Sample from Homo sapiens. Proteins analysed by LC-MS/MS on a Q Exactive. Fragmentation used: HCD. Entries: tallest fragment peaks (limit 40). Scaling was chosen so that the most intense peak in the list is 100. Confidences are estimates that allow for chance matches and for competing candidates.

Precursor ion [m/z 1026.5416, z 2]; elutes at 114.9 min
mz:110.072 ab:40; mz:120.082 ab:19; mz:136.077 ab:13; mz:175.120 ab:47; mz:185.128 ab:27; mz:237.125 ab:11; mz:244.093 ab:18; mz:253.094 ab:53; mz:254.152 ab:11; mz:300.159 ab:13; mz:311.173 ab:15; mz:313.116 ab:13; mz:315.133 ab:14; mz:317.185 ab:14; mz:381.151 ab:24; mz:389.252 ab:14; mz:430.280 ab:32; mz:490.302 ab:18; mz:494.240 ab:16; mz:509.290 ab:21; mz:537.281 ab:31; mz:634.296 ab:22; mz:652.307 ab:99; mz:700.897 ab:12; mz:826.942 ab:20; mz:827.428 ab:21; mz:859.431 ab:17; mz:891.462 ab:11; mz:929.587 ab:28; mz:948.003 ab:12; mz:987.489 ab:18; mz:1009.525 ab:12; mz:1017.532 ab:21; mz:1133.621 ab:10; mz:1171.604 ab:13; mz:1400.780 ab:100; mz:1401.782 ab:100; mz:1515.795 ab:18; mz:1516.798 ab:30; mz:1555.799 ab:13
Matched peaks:
110.07: imm(H)
175.12: y1
253.09: internal HD
254.15: b3-H2O
311.17: b4-H2O
381.15: internal GAHD
389.25: y3
490.30: y4
537.28: b6
634.30: b7-H2O
652.31: b7
700.90: y12^2
826.94: y14^2
1017.53: precursor-H2O^2
1400.78: y12
1401.78: y12 13C
1515.80: y13
1516.80: y13 13C
Possible peptides:
1. ASLGAHDPQTTQELLTTLR (90%)
Modified residues: none | Elemental formula: C87H146N26O31 | Monoisotopic mass: 2051.0647 Da | Error: +1.9 ppm | Protein: Tetratricopeptide repeat protein 38 (TTC38, Q5R3I4) | Organism: Homo sapiens | Stretches of unproven order: A1-A5, P8-L15, T17-L18